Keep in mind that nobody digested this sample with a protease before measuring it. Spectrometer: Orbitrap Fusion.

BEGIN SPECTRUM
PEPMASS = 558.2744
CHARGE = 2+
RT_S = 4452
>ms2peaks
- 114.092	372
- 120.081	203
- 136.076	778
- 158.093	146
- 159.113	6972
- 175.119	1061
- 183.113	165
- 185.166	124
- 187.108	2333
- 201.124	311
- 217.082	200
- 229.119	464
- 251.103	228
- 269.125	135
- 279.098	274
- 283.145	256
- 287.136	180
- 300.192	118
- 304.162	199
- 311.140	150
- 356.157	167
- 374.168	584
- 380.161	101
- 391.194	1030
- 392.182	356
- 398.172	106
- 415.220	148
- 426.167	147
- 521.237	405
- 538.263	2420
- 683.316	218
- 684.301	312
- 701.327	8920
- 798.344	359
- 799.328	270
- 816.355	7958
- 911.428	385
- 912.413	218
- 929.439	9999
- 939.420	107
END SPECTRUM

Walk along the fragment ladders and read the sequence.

For the precursor at m/z 558.2744 in charge state 2+, the neutral mass is 1114.534 Da.

The y series goes from the C-terminus, and its starting value is water plus a proton (19.018):
y1 175.119: +156.101 = R
y2 304.162: +129.043 = E
y3 391.194: +87.032 = S
y4 538.263: +147.069 = F
y5 701.327: +163.064 = Y
y6 816.355: +115.028 = D
y7 929.439: +113.084 = L/I
Intact peptide (MH+) less the final y ion: 186.10 = perhaps S + V (order unknown)

The b ions, taken from the N-terminus, build up from a proton (1.007):
b2 187.108: +186.101 = perhaps S + V (order unknown)
b3 300.192: +113.084 = L/I
b4 415.220: +115.028 = D

Sequence with mass gaps: <gap 186.101>LDYFSER. Leu and Ile weigh the same, so both are written L.

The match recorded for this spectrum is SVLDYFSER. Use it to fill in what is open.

The gap of 186.101 is SV, calculated 186.100.
The peptide's calculated mass is 1114.529 Da.

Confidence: 0.99
Explained peaks: 120.081 is immonium F; 136.076 is immonium Y; 158.093 is y1-NH3; 159.113 is a2; 175.119 is y1; 187.108 is b2; 201.124 is LD-CO internal; 217.082 is SE internal; 229.119 is LD internal; 251.103 is DY-CO internal; 279.098 is DY internal; 283.145 is YF-CO internal; 287.136 is y2-NH3; 300.192 is b3; 304.162 is y2; 311.140 is YF internal; 374.168 is y3-NH3; 380.161 is YFS-H2O internal; 391.194 is y3; 392.182 is LDY internal; 398.172 is YFS internal; 415.220 is b4; 426.167 is DYF internal; 521.237 is y4-NH3; 538.263 is y4; 683.316 is y5-H2O; 684.301 is y5-NH3; 701.327 is y5; 798.344 is y6-H2O; 799.328 is y6-NH3; 816.355 is y6; 911.428 is y7-H2O; 912.413 is y7-NH3; 929.439 is y7